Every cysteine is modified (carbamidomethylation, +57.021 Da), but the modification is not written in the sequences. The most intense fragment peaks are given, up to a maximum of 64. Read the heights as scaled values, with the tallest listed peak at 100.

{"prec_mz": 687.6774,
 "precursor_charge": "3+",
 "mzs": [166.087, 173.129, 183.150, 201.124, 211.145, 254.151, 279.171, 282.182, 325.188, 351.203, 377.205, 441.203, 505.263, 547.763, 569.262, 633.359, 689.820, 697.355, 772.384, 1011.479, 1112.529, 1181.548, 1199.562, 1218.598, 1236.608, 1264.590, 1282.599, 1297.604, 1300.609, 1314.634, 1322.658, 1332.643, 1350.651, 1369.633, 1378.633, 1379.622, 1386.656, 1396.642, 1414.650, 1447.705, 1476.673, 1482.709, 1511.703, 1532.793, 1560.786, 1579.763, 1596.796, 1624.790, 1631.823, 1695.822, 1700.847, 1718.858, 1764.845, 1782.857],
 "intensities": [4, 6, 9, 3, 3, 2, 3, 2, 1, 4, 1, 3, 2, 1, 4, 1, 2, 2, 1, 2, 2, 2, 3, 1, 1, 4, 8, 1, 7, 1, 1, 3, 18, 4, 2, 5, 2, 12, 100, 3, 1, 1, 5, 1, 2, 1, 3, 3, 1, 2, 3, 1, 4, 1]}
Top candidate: RM[Oxidation]HQKGQETSTNPIASIF
Est. probability: 99%
Runners-up: none
Modified residues: oxidation on M2
Matched intensity: 86%
Protein's organism: Caenorhabditis elegans
Precursor neutral mass: 2060.010 Da
Fragment assignments: 166.087 [y1] | 173.129 [internal SI-CO] | 183.150 [internal PI-CO] | 201.124 [internal SI] | 211.145 [internal PI] | 279.171 [y2] | 282.182 [internal PIA] | 325.188 [internal NPI] | 377.205 [b3-CH4SO] | 441.203 [b3] | 505.263 [b4-CH4SO] | 547.763 [b9-H2O(2+)] | 569.262 [b4] | 633.359 [b5-CH4SO] | 697.355 [b5] | 1011.479 [b8] | 1112.529 [b9] | 1181.548 [b10-H2O] | 1199.562 [b10] | 1236.608 [b11-CH4SO] | 1282.599 [b11-H2O] | 1300.609 [b11] | 1350.651 [b12-CH4SO] | 1386.656 [a12] | 1396.642 [b12-H2O] | 1414.650 [b12] | 1447.705 [b13-CH4SO] | 1511.703 [b13] | 1560.786 [b14-CH4SO] | 1596.796 [a14] | 1624.790 [b14] | 1631.823 [b15-CH4SO] | 1695.822 [b15] | 1718.858 [b16-CH4SO] | 1764.845 [b16-H2O] | 1782.857 [b16]

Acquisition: This one is from Caenorhabditis elegans. Sample details: strain: syp-4::ha(ie29); gfp::cosa-1(meIs8); genotype: HA-tagged SYP-4, GFP-tagged COSA-1; material: meiotic nuclei from germline; time: young adult (48 hours after L1); medium: peptone-enriched nematode growth medium with E. coli OP50; treatment: bait: anti-HA antibody (SYP-4::HA); extract: anti-HA immunoprecipitation, in-gel digestion. Cleaved with chymotrypsin.